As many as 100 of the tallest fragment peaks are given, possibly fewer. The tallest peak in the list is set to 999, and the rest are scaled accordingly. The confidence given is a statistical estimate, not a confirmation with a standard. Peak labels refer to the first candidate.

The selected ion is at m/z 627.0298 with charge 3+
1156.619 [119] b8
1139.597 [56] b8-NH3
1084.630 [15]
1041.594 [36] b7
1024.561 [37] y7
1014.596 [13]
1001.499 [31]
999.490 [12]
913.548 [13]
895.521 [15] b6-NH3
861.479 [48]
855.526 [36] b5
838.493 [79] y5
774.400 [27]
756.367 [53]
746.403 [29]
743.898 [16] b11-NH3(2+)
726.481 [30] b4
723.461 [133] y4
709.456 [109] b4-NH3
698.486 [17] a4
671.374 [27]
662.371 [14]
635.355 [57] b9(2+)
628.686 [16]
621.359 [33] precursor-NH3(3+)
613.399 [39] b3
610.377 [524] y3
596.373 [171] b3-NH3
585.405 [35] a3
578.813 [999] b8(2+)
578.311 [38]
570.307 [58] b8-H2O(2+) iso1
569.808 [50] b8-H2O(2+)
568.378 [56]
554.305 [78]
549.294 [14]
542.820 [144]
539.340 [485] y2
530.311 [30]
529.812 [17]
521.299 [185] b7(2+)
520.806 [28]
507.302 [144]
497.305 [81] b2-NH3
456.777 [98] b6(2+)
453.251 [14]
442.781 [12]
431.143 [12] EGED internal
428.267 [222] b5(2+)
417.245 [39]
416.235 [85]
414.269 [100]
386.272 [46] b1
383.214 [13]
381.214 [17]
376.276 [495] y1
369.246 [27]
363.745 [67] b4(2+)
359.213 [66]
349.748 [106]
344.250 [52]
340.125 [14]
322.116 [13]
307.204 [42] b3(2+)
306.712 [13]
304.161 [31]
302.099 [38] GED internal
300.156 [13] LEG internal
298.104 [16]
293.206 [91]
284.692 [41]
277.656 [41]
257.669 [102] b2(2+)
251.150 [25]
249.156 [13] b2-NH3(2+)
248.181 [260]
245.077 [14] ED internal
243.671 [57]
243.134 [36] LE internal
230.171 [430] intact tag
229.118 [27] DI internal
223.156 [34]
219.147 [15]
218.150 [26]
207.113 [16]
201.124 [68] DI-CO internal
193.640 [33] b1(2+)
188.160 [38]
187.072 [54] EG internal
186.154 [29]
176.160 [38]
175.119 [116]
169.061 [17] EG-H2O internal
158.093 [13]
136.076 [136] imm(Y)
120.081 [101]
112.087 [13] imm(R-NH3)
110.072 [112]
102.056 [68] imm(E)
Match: [TMT6plex]-RQVLEGEDIAYK[TMT6plex]
How sure: 0.99
Mass error: +3.1 ppm | Bonds covered: 11 of 11 | Taxon: Mus musculus | Order not fixed by the main ion series: none

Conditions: Species sampled: Mus musculus. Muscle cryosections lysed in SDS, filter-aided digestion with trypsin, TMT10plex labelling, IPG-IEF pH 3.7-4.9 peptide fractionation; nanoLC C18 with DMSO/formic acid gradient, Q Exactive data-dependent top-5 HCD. Recorded for this sample: strain: C57BL/6 background; material: tibialis anterior muscle; health: mixed: healthy and Duchenne muscular dystrophy models; time: 80 weeks of age; multiplexed genotypes: wild type, mdx, mdx52 (3 mice each); fraction: IEF fraction 66. For digestion, trypsin was used. Instrument: Q Exactive; fragmentation: HCD.